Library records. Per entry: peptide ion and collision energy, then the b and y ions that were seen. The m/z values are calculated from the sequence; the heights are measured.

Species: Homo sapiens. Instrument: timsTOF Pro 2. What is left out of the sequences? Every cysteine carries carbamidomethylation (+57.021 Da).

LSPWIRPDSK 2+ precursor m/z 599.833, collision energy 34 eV
998.542,100 y8
901.489,76 y7
602.326,55 y5
446.225,53 y4
715.410,49 y6
965.520,10 b8

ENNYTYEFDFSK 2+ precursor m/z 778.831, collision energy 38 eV
381.213,100 y3
935.415,97 y7
244.093,86 b2
622.247,77 b5
1036.462,74 y8
358.136,54 b3
785.310,53 b6
914.353,49 b7
521.199,47 b4
496.240,42 y4
643.309,39 y5
772.351,37 y6
1313.568,28 y10
1199.526,9 y9

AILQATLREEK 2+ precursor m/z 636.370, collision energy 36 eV
674.383,100 y5
974.527,93 y8
1125.626,63 b10
775.431,60 y6
867.541,59 b8
996.584,47 b9
846.468,40 y7
1087.611,30 y9